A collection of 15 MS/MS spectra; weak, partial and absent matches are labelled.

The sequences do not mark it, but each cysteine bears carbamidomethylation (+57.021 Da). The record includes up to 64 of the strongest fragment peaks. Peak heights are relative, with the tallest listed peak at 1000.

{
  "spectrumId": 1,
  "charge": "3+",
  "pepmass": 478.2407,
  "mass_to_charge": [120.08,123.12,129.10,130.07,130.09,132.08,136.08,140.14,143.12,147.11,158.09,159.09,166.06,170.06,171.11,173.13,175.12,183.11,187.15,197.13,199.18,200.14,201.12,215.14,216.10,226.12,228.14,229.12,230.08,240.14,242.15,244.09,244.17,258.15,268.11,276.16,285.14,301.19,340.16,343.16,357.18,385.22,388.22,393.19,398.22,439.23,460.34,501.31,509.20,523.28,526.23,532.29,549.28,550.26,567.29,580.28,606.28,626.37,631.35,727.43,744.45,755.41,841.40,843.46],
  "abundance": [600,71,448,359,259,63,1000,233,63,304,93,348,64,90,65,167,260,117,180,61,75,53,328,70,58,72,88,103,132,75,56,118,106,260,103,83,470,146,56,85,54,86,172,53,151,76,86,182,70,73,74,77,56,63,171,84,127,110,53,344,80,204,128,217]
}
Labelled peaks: y1 +K at 147.11; y5 at 631.35; b3 +NPQ at 340.16; b5 +EG at 526.23; y1-18 at 129.10; y1-17 at 130.09; y2-17 at 258.15; b5-17 at 509.20; internal-NEL at 357.18; Imm-Y at 136.08
Peptide candidates:
1. NPQEGLYNELQK [high, 90%]

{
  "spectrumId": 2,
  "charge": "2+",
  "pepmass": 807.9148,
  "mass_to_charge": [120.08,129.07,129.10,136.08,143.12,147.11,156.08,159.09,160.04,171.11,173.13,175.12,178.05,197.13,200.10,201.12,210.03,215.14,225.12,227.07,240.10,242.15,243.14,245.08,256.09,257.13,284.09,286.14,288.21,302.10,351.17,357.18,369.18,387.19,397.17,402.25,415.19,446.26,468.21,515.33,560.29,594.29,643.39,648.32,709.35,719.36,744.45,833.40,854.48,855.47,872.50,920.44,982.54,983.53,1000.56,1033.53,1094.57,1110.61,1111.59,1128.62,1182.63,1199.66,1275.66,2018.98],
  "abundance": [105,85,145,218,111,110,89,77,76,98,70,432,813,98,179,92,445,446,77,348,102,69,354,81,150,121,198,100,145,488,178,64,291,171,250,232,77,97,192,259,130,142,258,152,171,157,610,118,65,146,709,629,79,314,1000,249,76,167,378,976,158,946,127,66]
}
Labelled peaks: y1 +K at 147.11; y4 +ALD at 446.26; y8 at 872.50; y9 +Q at 1000.56; y10 +Q at 1128.62; y11 +A at 1199.66; b2 +QA at 200.10; y1-18 at 129.10; y8-17 at 855.47; y9-18 at 982.54; y9-17 at 983.53; y10-18 at 1110.61; y10-17 at 1111.59; y11-17 at 1182.63
Peptide candidates:
1. QASEAQQRAQAALDK [very high, 98%]
Probable co-eluting peptide: EDGLAQQQTQLNLR, charge 2, m/z 807.42; its peaks: y1 at 175.12; b2 at 245.08; y2 at 288.21; b3 at 302.10; y3 at 402.25; b4 at 415.19; y4 at 515.33; y5 at 643.39; y6 at 744.45

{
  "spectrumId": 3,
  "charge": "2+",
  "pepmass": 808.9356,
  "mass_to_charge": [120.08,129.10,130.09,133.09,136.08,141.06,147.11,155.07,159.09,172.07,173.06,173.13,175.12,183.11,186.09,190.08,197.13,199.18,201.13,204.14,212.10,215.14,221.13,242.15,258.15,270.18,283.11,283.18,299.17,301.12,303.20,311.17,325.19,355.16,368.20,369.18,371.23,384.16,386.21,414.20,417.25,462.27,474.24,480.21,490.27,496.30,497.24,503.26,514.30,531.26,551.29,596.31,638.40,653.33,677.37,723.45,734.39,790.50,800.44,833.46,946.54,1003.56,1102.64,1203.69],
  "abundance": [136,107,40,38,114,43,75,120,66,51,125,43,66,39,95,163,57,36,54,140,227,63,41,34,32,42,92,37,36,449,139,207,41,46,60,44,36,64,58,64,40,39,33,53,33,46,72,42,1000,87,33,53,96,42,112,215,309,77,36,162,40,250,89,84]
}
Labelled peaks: y1 +K at 147.11; y2 +G at 204.14; y3 +V at 303.20; y4 +N at 417.25; y5 +P at 514.30; y6 +Y at 677.37; y7 +G at 734.39; y8 +V at 833.46; y9 +L at 946.54; y10 +G at 1003.56; y11 +V at 1102.64; y12 +T at 1203.69; b2 +DG at 173.06; b3 +Q at 301.12; b4 +L at 414.20; y1-18 at 129.10; y1-17 at 130.09; b3-18 at 283.11; b5-18 at 497.24; b6-18 at 596.31; b7-18 at 653.33; a4 at 386.21; internal-TV-28 at 173.13; internal-TV-18 at 183.11; internal-GQ at 186.09; internal-LT-18 at 197.13; internal-TV at 201.13; internal-PN at 212.10; internal-LT at 215.14; internal-QL at 242.15; internal-TVG at 258.15; internal-VGL at 270.18; internal-GQL at 299.17; internal-PNV at 311.17; internal-PNVG at 368.20; internal-LTVG at 371.23; internal-YPNV at 474.24; Imm-Y at 136.08
Peptide candidates:
1. DGQLTVGLVGYPNVGK [very high, 99%]

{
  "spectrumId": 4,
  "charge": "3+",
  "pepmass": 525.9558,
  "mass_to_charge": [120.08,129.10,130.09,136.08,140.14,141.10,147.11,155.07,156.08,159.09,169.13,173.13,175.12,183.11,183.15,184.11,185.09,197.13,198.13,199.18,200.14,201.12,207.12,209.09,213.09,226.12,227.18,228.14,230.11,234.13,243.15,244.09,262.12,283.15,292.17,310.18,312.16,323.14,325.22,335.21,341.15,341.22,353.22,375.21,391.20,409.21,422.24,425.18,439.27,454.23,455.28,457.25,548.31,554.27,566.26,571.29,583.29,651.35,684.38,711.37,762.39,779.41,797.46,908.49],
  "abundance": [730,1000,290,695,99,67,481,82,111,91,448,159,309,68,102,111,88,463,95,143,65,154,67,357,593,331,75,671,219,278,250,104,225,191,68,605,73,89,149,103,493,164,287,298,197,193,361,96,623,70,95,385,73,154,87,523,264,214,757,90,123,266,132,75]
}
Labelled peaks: y1 +K at 147.11; y2 +Y at 310.18; y3 +F at 457.25; y4 +N at 571.29; y5 +I at 684.38; y6 +I at 797.46; b2 +NK at 243.15; b4 +PV at 439.27; b6 +PD at 651.35; b7 +Q at 779.41; y1-18 at 129.10; y1-17 at 130.09; y2-18 at 292.17; y4-17 at 554.27; y7-17 at 908.49; b2-17 at 226.12; b4-17 at 422.24; b7-17 at 762.39; internal-PV-28 at 169.13; internal-PD-28 at 185.09; internal-PV at 197.13; internal-II-28 at 199.18; internal-IN-28 at 200.14; internal-PD at 213.09; internal-II at 227.18; internal-IN at 228.14; internal-NF-28 at 234.13; internal-DQ at 244.09; internal-NF at 262.12; internal-VPD at 312.16; internal-KPV at 325.22; internal-PDQ at 341.15; internal-IIN at 341.22; internal-INF at 375.21; internal-PVPD at 409.21; internal-NFY at 425.18; internal-PDQI at 454.23; Imm-F at 120.08; Imm-Y at 136.08
Peptide candidates:
1. NKPVPDQIINFYK [very high, 99%]

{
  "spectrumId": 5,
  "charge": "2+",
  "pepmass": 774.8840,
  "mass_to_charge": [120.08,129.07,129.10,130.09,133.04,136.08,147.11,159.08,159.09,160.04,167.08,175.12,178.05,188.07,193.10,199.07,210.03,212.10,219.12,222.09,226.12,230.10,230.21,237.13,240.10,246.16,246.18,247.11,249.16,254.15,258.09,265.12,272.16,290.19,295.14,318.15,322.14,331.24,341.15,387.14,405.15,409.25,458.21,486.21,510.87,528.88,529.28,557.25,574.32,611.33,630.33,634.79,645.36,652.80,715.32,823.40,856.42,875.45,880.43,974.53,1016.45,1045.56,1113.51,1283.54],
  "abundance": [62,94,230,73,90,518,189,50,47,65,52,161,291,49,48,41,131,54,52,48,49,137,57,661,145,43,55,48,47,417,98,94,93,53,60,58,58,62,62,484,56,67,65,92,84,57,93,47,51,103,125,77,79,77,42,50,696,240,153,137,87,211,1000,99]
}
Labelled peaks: y1 +K at 147.11; y3 +AL at 331.24; y5 +NE at 574.32; y6 +A at 645.36; y8 +TE at 875.45; y9 +V at 974.53; y10 +A at 1045.56; b3 +EQM(ox) at 405.15; y1-18 at 129.10; y1-17 at 130.09; b2-18 at 240.10; b3-64 at 341.15; b3-18 at 387.14; b4-18 at 486.21; b5-18 at 557.25; internal-AVT-18 at 254.15; internal-AVT at 272.16; internal-M(ox)VA at 318.15
Peptide candidates:
1. EQM(ox)VAVTEANEALK [very high, 99%]

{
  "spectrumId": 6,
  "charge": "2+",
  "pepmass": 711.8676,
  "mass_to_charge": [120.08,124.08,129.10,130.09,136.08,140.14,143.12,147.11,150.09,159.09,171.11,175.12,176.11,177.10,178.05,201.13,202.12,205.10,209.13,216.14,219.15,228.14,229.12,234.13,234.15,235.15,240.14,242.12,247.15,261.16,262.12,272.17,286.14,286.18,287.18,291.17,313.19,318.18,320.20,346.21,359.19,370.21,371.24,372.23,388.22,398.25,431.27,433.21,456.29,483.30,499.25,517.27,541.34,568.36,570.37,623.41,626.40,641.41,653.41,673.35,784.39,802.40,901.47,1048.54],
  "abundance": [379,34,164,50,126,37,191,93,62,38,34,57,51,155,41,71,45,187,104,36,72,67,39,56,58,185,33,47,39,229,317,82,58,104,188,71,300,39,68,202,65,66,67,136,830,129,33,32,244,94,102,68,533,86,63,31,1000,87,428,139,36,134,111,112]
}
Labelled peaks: y1 +K at 147.11; y2 +S at 234.15; y3 +G at 291.17; y4 +P at 388.22; y5 +E at 517.27; y7 +GV at 673.35; y8 +E at 802.40; y9 +V at 901.47; y10 +F at 1048.54; b2 +GF at 205.10; b3 +G at 262.12; y1-18 at 129.10; y1-17 at 130.09; y2-18 at 216.14; y4-18 at 370.21; y5-18 at 499.25; y8-18 at 784.39; a2 at 177.10; a3 at 234.13; internal-PGS at 242.12; internal-VEG at 286.14; internal-FGI at 318.18; internal-FVEG at 433.21; Imm-F at 120.08
Peptide candidates:
1. GFGIFVEGVEPGSK [very high, 99%]

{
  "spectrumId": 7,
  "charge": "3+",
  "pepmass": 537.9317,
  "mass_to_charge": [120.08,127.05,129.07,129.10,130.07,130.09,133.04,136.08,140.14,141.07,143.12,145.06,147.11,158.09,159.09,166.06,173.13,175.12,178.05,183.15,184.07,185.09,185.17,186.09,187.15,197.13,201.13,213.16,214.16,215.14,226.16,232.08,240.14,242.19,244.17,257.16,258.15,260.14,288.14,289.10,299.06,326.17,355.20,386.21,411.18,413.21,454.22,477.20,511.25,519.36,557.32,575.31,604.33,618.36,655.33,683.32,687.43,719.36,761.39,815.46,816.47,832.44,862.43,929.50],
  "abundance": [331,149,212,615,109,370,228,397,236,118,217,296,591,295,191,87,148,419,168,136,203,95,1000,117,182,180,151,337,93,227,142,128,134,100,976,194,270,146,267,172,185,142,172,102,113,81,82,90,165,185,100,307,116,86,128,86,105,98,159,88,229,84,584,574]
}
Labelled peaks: y1 +K at 147.11; y5 at 604.33; y6 +D at 719.36; y7 +L at 832.44; y8 +P at 929.50; b2 +GS at 145.06; y1-18 at 129.10; y1-17 at 130.09; y2-18 at 257.16; y2-17 at 258.15; y3-18 at 386.21; b2-18 at 127.05; b3-18 at 184.07; Imm-C(cam) at 133.04
Peptide candidates:
1. GSGACLHPLDSLEQK [high, 90%]

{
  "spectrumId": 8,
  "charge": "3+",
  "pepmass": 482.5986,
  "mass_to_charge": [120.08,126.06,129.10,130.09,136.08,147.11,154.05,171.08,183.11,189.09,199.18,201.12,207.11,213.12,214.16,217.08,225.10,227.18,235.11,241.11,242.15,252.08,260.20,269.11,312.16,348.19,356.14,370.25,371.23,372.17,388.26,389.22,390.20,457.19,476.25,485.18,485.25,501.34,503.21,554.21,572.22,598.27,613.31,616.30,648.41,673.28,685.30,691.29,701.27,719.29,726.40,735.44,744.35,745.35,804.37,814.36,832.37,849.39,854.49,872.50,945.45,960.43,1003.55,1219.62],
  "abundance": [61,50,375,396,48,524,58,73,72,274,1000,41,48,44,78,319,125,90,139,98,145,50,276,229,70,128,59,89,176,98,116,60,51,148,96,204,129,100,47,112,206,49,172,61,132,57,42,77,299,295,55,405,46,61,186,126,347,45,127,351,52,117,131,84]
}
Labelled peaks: y1 +K at 147.11; y2 +I at 260.20; y3 +Q at 388.26; y4 +I at 501.34; y5 +F at 648.41; y6 +S at 735.44; y7 +H at 872.50; y8 +M at 1003.55; y10 +SE at 1219.62; b2 +LI at 227.18; b8 at 945.45; y1-18 at 129.10; y1-17 at 130.09; y3-18 at 370.25; y3-17 at 371.23; y7-18 at 854.49; a2 at 199.18; internal-IS-18 at 183.11; internal-SE-28 at 189.09; internal-IS at 201.12; internal-SF-28 at 207.11; internal-IQ-28 at 214.16; internal-SE at 217.08; internal-HS at 225.10; internal-SF at 235.11; internal-MH-28 at 241.11; internal-IQ at 242.15; internal-MH at 269.11; internal-SFI at 348.19; internal-MHS at 356.14; internal-HSF at 372.17; internal-FIQ at 389.22; internal-SFIQ at 476.25; internal-SEMH at 485.18; internal-HSFI at 485.25; internal-MHSF at 503.21; Imm-F at 120.08
Peptide candidates:
1. LISEMHSFIQIK [very high, 99%]

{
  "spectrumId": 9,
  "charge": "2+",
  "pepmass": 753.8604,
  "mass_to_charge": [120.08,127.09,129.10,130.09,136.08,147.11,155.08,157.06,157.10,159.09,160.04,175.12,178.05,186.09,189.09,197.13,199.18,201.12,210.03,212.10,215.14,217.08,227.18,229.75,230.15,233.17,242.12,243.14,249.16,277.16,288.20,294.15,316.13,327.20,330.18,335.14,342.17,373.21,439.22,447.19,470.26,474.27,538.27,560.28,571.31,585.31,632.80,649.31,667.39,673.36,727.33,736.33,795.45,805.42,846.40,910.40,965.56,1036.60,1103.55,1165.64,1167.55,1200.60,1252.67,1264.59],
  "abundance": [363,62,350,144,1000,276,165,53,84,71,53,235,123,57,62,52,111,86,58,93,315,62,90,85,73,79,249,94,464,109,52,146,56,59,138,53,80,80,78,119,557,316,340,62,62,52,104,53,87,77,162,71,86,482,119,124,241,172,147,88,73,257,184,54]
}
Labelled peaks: y1 +K at 147.11; y2 +M(ox) at 294.15; y4 +PF at 538.27; y7 +NEE at 910.40; y10 +GSL at 1167.55; y11 +P at 1264.59; y11^2+ at 632.80; b2 +IE at 243.14; y1-18 at 129.10; y1-17 at 130.09; y2-64 at 230.15; y4-64 at 474.27; y5-18 at 649.31; y7-64 at 846.40; y7-17^2+ at 447.19; y10-64 at 1103.55; y11-64 at 1200.60; a2 at 215.14; internal-PGS at 242.12; Imm-F at 120.08
Peptide candidates:
1. IEPGSLNEEPFM(ox)K [very high, 99%]

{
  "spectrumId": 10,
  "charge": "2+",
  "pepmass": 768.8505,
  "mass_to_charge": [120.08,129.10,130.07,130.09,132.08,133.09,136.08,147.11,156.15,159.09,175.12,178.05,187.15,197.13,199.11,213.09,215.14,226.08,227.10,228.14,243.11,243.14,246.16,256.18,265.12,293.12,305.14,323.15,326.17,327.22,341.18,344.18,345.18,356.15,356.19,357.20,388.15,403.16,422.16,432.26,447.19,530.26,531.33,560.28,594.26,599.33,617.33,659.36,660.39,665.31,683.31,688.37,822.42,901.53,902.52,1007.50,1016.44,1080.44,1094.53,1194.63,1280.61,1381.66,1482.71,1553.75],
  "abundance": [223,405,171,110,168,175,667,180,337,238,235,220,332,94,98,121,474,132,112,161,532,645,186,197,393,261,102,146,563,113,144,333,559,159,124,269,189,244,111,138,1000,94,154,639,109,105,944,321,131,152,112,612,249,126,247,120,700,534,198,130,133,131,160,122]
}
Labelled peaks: y1 +K at 147.11; y5 at 594.26; y9 at 1080.44; b2 +LE at 243.14; b3 +T at 344.18; y1-18 at 129.10; y1-17 at 130.09; y5-64 at 530.26; y9-64 at 1016.44; b3-18 at 326.17; a2 at 215.14
Peptide candidates:
1. LETLPEEMGDM(ox)QK [high, 85%]

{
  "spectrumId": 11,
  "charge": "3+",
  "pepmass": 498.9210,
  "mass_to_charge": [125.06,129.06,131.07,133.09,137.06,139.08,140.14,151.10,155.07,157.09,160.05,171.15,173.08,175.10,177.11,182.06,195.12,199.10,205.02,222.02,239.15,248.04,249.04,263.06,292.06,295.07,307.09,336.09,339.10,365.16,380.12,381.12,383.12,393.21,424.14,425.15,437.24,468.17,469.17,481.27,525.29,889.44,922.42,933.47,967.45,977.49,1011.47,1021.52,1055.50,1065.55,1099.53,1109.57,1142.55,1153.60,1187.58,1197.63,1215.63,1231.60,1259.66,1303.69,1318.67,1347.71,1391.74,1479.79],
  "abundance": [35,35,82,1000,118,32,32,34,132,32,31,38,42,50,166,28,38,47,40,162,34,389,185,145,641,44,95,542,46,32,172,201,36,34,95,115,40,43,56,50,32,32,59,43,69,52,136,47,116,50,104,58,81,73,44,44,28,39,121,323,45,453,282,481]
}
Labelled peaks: y3^2+ +SSR at 175.10; y11 at 1347.71
Peptide candidates:
1. M(ox)IKRACEQLSSR [low, 60%]

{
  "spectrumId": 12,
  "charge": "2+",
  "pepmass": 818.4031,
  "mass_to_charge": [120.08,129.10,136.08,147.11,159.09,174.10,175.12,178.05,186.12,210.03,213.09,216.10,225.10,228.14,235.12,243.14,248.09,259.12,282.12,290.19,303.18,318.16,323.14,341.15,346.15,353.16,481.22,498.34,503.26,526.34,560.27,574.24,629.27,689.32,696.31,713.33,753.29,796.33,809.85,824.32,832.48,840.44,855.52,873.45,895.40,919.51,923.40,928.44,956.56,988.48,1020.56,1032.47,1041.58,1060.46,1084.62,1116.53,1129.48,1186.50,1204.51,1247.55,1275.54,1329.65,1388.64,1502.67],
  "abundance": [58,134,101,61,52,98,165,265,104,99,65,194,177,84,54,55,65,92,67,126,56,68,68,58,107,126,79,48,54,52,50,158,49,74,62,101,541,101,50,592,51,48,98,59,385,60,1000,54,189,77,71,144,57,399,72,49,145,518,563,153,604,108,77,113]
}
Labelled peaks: y1 +R at 175.12; y7 at 832.48; y8 +S at 919.51; y9 +T at 1020.56; y10-64 at 1084.62; b2-18 at 213.09; b3-18 at 341.15
Peptide candidates:
1. ETQEQTSGQLVM(ox)LR [high, 90%]

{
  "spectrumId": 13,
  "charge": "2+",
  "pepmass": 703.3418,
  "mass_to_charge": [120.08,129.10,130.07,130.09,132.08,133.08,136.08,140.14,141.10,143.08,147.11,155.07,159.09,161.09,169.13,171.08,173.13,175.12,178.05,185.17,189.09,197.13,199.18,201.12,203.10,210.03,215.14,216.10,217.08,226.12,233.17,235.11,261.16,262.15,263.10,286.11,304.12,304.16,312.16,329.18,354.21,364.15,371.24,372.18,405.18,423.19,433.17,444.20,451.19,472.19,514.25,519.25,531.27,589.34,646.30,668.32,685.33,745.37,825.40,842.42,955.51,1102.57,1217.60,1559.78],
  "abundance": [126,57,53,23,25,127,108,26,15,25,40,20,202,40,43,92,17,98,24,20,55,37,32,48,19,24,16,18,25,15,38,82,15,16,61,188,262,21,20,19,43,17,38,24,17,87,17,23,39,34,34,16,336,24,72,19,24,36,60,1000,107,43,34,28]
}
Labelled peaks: y1 +R at 175.12; y3 +PV at 371.24; y4 +C at 531.27; y5 +D at 646.30; y6 +V at 745.37; y7 +P at 842.42; y8 +L at 955.51; y9 +F at 1102.57; y10 +D at 1217.60; b2 +ST at 189.09; b3 +D at 304.12; b4 +F at 451.19; y3-17 at 354.21; y4-17 at 514.25; y7-17 at 825.40; b2-18 at 171.08; b3-18 at 286.11; b4-18 at 433.17; a2 at 161.09; a4 at 423.19; internal-PV-28 at 169.13; internal-PV at 197.13; internal-TD at 217.08; internal-FL-28 at 233.17; internal-DF-28 at 235.11; internal-FL at 261.16; internal-DF at 263.10; internal-PVD at 312.16; internal-TDF at 364.15; internal-PVDC at 472.19; internal-PVDCPV at 668.32; Imm-F at 120.08
Peptide candidates:
1. STDFLPVDCPVR [very high, 99%]

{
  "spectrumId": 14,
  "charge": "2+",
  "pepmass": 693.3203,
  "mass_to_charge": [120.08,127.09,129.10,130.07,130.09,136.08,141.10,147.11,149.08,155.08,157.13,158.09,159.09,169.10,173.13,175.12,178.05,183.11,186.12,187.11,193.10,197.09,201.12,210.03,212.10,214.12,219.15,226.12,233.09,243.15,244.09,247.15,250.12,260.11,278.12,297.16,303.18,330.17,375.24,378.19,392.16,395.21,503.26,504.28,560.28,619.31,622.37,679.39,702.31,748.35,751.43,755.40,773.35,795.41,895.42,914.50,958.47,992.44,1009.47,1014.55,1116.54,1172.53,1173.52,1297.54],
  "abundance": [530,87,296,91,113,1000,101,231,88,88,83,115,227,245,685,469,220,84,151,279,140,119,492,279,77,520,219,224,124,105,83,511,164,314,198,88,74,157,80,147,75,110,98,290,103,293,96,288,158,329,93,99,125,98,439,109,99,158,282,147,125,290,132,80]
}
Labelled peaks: y1 +R at 175.12; y3 +TV at 375.24; y4 +E at 504.28; y5 +D at 619.31; y6 +E at 748.35; y7 +F at 895.42; y8 +N at 1009.47; y9 +Y at 1172.53; b2 +VN at 214.12; y1-17 at 158.09; y8-17 at 992.44; b2-17 at 197.09; a2 at 186.12; internal-ETV at 330.17; internal-NYN at 392.16; Imm-F at 120.08; Imm-Y at 136.08
Peptide candidates:
1. VNYNFEDETVR [very high, 99%]

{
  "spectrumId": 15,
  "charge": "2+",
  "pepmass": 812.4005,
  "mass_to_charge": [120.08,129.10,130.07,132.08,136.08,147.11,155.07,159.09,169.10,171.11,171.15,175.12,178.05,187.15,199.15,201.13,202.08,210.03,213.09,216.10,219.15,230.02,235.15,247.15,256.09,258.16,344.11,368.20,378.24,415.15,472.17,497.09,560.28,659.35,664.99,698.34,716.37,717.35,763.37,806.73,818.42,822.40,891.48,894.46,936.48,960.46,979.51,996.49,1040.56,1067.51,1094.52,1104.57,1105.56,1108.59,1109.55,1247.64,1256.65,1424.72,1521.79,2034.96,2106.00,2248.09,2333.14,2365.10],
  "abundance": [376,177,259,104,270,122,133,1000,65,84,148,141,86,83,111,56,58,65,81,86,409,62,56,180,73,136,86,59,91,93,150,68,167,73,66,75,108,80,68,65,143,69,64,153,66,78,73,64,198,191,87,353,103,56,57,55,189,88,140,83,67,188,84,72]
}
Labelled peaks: y1 +K at 147.11; y8 at 936.48; y10 +PA at 1104.57; b2 +FV at 247.15; y1-18 at 129.10; y10-64 at 1040.56; a2 at 219.15; Imm-F at 120.08
Peptide candidates:
1. FVGTDPASDEVVLM(ox)K [high, 90%]

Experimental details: Organism: Homo sapiens. Proximity-labelling proteomics to find proteins interacting with the Kv1.3 potassium channel in Jurkat T cells. TurboID was fused to the N or C terminus of Kv1.3, or to a C-terminal fusion lacking the PDZ-binding motif, and stably expressed. Biotinylated proteins (streptavidin pull-down) and whole-cell proteomes were compared with untransduced control cells (n=3 per group). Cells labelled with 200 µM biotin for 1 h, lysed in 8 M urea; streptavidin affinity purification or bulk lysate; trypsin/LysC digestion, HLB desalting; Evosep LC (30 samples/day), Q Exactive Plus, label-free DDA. Protease used: trypsin. Fragments with a clear isotope pattern were recalculated as singly charged ions.